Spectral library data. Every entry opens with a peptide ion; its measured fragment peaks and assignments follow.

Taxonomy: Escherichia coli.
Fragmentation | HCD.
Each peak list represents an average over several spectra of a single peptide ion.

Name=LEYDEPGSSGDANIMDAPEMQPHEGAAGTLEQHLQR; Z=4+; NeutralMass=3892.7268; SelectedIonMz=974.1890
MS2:
279.097/39(internal YD) 301.780/58
303.177/19(y2) 360.158/10(internal IMD)
390.129/20 416.261/20(y3)
445.167/10 483.182/10
487.203/29 501.194/52(internal PGSSGD)
521.223/44(b4) 537.182/21(internal EYDE)
553.319/24(y4) 572.231/22
622.271/27(a5) 650.265/66(b5)
669.247/16 681.379/31(y5)
686.273/67 771.362/12
799.357/49 810.421/22(y6)
822.415/63(y15^2) 891.367/18(b8)
1045.423/39 1065.012/100(y19^2)
1081.574/32(y9) 1082.827/18
1100.527/38(y20^2) 1152.608/26(y10)
1158.044/47(y21^2) 1221.489/21(b12)
1223.561/49(y22^2) 1280.666/50(y12)
1336.533/37 1409.709/31(y13)
1448.617/24(b14) 1643.826/60(y15)
$$$$
P(correct): 99%

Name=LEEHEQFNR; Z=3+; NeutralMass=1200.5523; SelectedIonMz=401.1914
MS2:
84.045/10(E-H2O immonium) 84.081/4
86.097/78(L/I immonium) 101.071/10(Q immonium)
102.055/8(E immonium) 110.072/36(H immonium)
115.087/5 124.448/6
124.466/6 124.485/7
124.492/9 124.511/8
129.102/11 136.076/13
173.128/100 175.119/21(y1)
201.123/13 215.139/10(a2)
218.150/8 221.103/7
226.118/6 249.098/12
251.102/23 257.160/5
272.135/5(y2-NH3) 285.155/9
289.161/7(y2) 301.787/5
317.218/8 356.229/5
373.182/7 378.140/13
415.698/10(y6^2) 436.230/13(y3)
535.735/7(y8-H2O^2) 564.289/18(y4)
601.366/44 693.331/28(y5)
698.358/8 830.390/5(y6)
$$$$
P(correct): 99%

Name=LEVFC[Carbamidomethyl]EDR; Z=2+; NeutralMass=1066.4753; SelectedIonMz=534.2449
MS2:
74.061/8 84.045/7(E-H2O immonium)
84.081/11 86.097/100(L/I immonium)
101.071/4 102.055/11(E immonium)
104.053/6 110.072/19
112.087/4(R-NH3 immonium) 120.081/33(F immonium)
127.087/6 129.102/14
130.087/7 133.043/4(C(cam) immonium)
136.076/22 143.118/4
147.113/8 157.133/3
158.093/6(y1-NH3) 169.134/4
171.113/7 173.129/6
175.119/33(y1) 183.149/4
187.108/9 193.097/7
197.129/6 199.108/4
201.124/7 215.139/55(a2)
219.150/8 243.134/54(b2)
290.146/10(y2) 308.106/3(internal FC[Carbamidomethyl])
419.189/5(y3) 562.193/4(y4-NH3)
579.219/21(y4) 726.287/36(y5)
825.356/37(y6) 954.398/9(y7)
$$$$
P(correct): 99%

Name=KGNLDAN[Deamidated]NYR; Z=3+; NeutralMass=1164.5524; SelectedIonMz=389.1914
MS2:
84.045/16 84.081/63(K-NH3 immonium)
86.097/100(L/I immonium) 87.056/15(N immonium)
88.040/87(D immonium) 101.071/9
102.055/9 110.072/16
120.081/11 129.102/42
130.087/8 136.076/21(Y immonium)
141.066/12 147.113/12
155.081/15 158.092/10(y1-NH3)
159.077/12 175.119/55(y1)
184.619/7 187.144/19
230.077/10(internal N[Deamidated]N) 255.145/11
268.645/8 283.140/25(b3-NH3)
300.167/51(b3) 321.155/10(y2-NH3)
338.182/51(y2) 345.224/42
351.203/7 385.256/14(a4)
396.225/24(b4-NH3) 413.251/50(b4)
435.198/18(y3-NH3) 452.225/68(y3)
511.253/10(b5-NH3) 522.232/8
528.278/58(b5) 550.225/17(y4-NH3)
567.252/84(y4) 638.289/40(y5)
$$$$
P(correct): 95%